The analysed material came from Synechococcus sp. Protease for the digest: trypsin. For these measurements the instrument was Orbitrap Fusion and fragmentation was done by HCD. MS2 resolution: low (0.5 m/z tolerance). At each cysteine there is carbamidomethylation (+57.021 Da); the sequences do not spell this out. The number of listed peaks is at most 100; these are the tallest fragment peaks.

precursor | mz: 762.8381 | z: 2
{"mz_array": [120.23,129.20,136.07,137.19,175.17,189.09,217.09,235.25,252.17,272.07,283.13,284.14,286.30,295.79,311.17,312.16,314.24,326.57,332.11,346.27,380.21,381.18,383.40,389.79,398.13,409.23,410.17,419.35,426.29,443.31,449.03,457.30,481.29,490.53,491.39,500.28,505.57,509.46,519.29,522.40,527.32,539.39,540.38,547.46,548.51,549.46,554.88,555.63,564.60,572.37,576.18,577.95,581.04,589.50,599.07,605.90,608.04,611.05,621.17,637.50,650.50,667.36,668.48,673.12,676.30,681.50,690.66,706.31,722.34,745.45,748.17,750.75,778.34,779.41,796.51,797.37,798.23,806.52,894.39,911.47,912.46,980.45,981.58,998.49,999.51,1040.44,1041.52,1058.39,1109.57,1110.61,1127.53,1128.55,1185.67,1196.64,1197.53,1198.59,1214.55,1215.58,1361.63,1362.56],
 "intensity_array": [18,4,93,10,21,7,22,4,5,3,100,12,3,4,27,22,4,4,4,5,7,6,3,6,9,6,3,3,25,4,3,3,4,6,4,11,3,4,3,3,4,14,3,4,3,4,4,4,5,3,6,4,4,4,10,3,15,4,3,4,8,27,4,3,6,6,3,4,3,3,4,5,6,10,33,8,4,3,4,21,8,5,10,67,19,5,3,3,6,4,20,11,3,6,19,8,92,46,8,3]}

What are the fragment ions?
y1 = 175.17; y2 = 312.16; y3 = 426.29; y4 = 539.39; y5 = 667.36; y6 = 796.51; y7 = 911.47; y8 = 998.49; y9 = 1127.53; y10 = 1214.55; y10^2+ = 608.04; y11 = 1361.63; b2 = 311.17; b3 = 398.13; b4 = 527.32; y3-NH3 = 409.23; y4-NH3 = 522.40; y6-H2O = 778.34; y6-NH3 = 779.41; y7-NH3 = 894.39; y8-H2O = 980.45; y9-H2O = 1109.57; y10-NH3 = 1197.53; b3-H2O = 380.21; a2 = 283.13; Imm-F = 120.23; y4 M+1 = 540.38; y5 M+1 = 668.48; y6 M+1 = 797.37; y7 M+1 = 912.46; y8 M+1 = 999.51; y9-H2O M+1 = 1110.61; y9 M+1 = 1128.55; y10-NH3 M+1 = 1198.59; y10 M+1 = 1215.58; y11 M+1 = 1362.56

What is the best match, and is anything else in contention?
YFSESDEQINHR, near certain

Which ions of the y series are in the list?
y1, y2, y3, y4, y5, y6, y7, y8, y9, y10 and y11.

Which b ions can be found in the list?
b2, b3 and b4.